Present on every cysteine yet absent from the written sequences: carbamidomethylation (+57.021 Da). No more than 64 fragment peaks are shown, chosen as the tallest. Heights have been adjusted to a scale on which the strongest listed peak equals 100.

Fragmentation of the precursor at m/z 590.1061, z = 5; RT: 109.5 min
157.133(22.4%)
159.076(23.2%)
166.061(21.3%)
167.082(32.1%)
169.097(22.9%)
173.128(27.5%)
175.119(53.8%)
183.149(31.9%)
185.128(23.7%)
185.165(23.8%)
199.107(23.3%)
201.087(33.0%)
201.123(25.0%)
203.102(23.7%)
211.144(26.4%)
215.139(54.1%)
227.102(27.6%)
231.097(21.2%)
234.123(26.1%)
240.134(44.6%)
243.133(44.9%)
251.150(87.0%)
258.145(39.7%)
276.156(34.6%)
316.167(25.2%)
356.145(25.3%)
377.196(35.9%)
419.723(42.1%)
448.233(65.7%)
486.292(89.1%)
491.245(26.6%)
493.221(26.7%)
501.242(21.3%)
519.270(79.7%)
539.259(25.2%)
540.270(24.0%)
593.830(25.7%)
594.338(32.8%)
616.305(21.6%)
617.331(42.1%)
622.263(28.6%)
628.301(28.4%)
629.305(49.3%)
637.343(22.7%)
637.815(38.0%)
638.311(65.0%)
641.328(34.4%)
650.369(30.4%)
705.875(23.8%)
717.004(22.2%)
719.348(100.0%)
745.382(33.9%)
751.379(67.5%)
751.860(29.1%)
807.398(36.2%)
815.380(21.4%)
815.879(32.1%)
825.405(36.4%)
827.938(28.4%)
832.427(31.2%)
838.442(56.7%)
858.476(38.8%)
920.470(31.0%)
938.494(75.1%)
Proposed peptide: QMLHEIGREPTPEELAEKLQMPLEK - high
Modified residues: none
Molecular formula: C128H212N34O41S2
Calculated mass: 2945.4991 Da
Intensity explained: 26%
Identified fragments: {"y2": 276.156, "y4": 486.292, "y5": 617.331, "y6": 745.382, "y7": 858.476, "y10^2": 593.830, "y11^2": 650.369, "y14^2": 827.938, "y2-H2O": 258.145, "b4-NH3": 493.221, "b5-NH3": 622.263, "b9-NH3^2": 539.259, "b11-H2O^2": 637.815, "b11-NH3^2": 638.311, "b14-H2O^2": 815.380, "b14-NH3^2": 815.879, "internal-PEE": 356.145}
Likely interfering peptide: APGSNLTPSLLEAAAMAR, charge 3, m/z 590.65; its peaks: b2 169.097, y1 175.119, y3 377.196, y4 448.233, y5 519.270, b7 641.328, y7 719.348, b9 825.405, y8 832.427, b10 938.494

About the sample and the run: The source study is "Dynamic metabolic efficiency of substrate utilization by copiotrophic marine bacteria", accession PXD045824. The study covers Alteromonas macleodii and Ruegeria pomeroyi DSS-3. Experimental condition: strain: DSS-3; material: cells; medium: glucose + acetate. The digestion used trypsin. Mass spectrometer: Orbitrap Fusion.